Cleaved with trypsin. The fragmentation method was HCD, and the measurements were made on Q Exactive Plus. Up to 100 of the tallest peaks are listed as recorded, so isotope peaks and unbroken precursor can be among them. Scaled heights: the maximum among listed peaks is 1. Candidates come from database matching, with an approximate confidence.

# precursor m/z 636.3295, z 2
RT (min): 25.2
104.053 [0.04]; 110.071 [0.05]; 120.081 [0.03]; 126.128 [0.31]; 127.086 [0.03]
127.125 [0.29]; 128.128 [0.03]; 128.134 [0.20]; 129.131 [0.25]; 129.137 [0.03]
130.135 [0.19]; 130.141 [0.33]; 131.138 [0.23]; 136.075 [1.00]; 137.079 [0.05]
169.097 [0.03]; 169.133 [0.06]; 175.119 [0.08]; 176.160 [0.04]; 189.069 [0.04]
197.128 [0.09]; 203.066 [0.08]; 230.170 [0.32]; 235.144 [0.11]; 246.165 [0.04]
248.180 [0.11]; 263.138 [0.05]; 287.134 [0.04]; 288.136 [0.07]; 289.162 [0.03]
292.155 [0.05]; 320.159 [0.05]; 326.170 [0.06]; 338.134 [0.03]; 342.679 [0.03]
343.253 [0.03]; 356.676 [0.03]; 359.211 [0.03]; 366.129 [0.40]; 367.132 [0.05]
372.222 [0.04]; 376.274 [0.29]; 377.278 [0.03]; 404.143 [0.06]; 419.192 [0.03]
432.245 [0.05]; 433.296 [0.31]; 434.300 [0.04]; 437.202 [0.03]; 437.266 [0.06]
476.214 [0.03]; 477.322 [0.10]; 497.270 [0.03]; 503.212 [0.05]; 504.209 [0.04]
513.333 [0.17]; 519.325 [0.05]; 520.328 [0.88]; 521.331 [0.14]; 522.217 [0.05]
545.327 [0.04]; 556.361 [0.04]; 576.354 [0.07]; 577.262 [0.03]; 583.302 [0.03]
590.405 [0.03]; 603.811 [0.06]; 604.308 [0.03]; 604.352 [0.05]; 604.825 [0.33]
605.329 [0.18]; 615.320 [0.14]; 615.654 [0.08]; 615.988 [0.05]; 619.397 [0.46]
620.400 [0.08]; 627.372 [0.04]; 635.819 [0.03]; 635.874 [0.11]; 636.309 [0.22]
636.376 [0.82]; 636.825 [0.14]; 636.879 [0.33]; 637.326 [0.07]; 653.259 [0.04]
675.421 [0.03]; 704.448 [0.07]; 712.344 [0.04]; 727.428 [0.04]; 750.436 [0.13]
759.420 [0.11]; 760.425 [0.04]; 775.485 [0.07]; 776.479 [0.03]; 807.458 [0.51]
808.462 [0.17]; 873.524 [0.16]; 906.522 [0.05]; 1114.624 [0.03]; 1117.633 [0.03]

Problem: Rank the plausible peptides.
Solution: SDYVGMVSGK[TMT6plex] - very strong

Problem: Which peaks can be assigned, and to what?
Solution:
104.05 → immonium M
126.13 → reporter ion
127.13 → reporter ion
128.13 → reporter ion
128.13 → reporter ion
129.13 → reporter ion
129.14 → reporter ion
130.14 → reporter ion
130.14 → reporter ion
131.14 → reporter ion
136.08 → immonium Y
137.08 → immonium Y iso1
189.07 → GM internal
203.07 → b2
230.17 → cleaved tag
235.14 → YV-CO internal
263.14 → YV internal
288.14 → VGM internal
320.16 → YVG internal
338.13 → a3
366.13 → b3
367.13 → b3 iso1
376.27 → y1
377.28 → y1 iso1
433.30 → y2
434.30 → y2 iso1
504.21 → b5-H2O
520.33 → y3
521.33 → y3 iso1
522.22 → b5
619.40 → y4
620.40 → y4 iso1
653.26 → b6
750.44 → y5
807.46 → y6
808.46 → y6 iso1
906.52 → y7